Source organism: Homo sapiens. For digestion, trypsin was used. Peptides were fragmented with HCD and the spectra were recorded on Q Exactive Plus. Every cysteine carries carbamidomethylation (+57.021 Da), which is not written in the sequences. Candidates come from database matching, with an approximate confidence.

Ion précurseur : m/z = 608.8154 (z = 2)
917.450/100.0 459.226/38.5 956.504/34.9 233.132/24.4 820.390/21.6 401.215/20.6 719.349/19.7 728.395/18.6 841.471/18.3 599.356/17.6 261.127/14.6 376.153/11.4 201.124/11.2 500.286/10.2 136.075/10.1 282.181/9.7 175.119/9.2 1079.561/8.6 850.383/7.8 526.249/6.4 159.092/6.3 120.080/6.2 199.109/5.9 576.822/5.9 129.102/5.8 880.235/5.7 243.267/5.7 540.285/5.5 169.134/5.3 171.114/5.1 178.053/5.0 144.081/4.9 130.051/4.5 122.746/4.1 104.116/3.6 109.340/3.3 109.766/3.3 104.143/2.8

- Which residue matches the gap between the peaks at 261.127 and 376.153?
  Gap: 115.026 | Match: aspartate (D) | Residue mass: 115.027

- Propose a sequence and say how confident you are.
  M[Oxidation]LDLEVVPER [0.99]

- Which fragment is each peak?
  956.504 [y8]; 233.132 [a2]; 401.215 [y3]; 728.395 [y6]; 841.471 [y7]; 599.356 [y5]; 261.127 [b2]; 376.153 [b3]; 500.286 [y4]; 175.119 [y1]; 576.822 [precursor-64^2]

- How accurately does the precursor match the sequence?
  A theoretical m/z of 608.8157 puts the error at -0.6 ppm.

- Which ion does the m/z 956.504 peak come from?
  m/z 956.504 is identified as y8, representing the last 8 residues (DLEVVPER), charge 1+.

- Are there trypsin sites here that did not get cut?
  No.